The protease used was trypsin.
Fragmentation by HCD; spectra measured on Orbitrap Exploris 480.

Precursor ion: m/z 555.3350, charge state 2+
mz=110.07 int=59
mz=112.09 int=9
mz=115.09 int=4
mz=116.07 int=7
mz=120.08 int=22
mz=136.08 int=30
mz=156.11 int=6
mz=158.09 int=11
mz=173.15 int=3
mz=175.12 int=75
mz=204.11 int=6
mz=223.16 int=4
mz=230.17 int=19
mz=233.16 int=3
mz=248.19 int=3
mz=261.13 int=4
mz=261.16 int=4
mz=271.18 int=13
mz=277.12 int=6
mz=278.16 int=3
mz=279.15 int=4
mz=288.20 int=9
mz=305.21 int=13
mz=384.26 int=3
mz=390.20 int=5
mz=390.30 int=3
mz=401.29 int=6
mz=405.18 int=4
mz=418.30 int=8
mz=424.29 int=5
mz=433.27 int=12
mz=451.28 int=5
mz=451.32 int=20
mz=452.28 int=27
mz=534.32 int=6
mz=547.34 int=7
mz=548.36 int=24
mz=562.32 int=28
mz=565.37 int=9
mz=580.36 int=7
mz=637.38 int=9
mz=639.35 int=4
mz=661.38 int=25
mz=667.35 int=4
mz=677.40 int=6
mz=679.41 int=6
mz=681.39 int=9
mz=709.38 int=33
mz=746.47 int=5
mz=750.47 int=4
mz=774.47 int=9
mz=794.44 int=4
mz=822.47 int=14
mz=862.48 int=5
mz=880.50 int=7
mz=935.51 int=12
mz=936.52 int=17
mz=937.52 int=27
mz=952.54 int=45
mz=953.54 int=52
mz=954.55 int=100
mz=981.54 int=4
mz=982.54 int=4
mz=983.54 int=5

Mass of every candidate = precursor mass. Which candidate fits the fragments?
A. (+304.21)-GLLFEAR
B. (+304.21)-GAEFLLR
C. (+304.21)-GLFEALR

B ((+304.21)-GAEFLLR). Matches (b and y ions) = 1 for A, 9 for B and 3 for C.

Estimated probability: 0.98
Explained peaks: 112.09: imm. R-NH3 | 120.08: imm. F | 158.09: y1-NH3 | 175.12: y1 | 271.18: y2-NH3 | 288.20: y2 | 305.21: cleaved tag | 384.26: y3-NH3 | 390.20: internal EFL | 401.29: y3 | 433.27: b2 | 534.32: a3 | 548.36: y4 | 562.32: b3 | 677.40: y5 | 681.39: a4 | 709.38: b4 | 822.47: b5